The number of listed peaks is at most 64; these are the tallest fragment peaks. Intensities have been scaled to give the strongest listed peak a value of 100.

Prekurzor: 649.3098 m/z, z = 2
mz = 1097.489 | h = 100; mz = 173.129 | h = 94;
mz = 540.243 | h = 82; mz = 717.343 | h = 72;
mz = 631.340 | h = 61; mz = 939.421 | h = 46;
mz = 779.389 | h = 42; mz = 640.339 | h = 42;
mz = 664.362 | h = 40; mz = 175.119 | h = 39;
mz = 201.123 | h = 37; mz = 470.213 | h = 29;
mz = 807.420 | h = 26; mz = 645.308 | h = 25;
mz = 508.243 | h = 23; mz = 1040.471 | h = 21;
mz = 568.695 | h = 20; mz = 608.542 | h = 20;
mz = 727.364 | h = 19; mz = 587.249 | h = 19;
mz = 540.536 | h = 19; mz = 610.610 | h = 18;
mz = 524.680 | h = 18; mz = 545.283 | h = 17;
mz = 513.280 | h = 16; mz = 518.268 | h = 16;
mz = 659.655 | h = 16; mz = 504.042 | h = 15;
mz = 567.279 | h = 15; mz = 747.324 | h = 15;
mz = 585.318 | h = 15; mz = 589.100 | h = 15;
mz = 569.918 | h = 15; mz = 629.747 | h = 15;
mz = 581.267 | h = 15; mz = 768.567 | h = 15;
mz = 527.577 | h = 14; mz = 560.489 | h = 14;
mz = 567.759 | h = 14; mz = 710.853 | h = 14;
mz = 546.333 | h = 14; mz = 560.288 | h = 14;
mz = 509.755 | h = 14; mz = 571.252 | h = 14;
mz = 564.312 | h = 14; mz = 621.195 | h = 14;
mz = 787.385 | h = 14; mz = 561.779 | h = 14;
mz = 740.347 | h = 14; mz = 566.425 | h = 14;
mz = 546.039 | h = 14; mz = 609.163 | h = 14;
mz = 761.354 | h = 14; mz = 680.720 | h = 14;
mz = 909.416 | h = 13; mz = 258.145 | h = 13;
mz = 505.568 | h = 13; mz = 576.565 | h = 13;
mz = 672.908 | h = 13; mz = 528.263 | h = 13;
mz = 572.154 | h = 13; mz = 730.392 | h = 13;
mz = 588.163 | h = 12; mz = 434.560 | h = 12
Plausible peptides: {"SLGTC[Carbamidomethyl]DSSLTTR": "secure"}
Mods: carbamidomethylation on C5
Elemental formula: C50H88N16O22S
Precursor error: +5.4 ppm
Matched intensity: 37%
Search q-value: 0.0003
Source protein: AP2 domain transcription factor AP2XI-4 (AP2XI4, A0A125YUE1)
Protein positions: 417-428
Species: Toxoplasma gondii
What each peak is:
175.119  y1
664.362  y6
779.389  y7
939.421  y8
470.213  y8²⁺
1040.471  y9
1097.489  y10
201.123  b2
258.145  b3
540.243  y10-H2O²⁺
173.129  a2

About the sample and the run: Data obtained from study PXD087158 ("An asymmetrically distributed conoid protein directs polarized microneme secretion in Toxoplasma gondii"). The sample was sourced from Toxoplasma gondii ME49. Conditions of this sample: extract: streptavidin enrichment of biotinylated proteins, in-gel tryptic digest. enzyme=trypsin.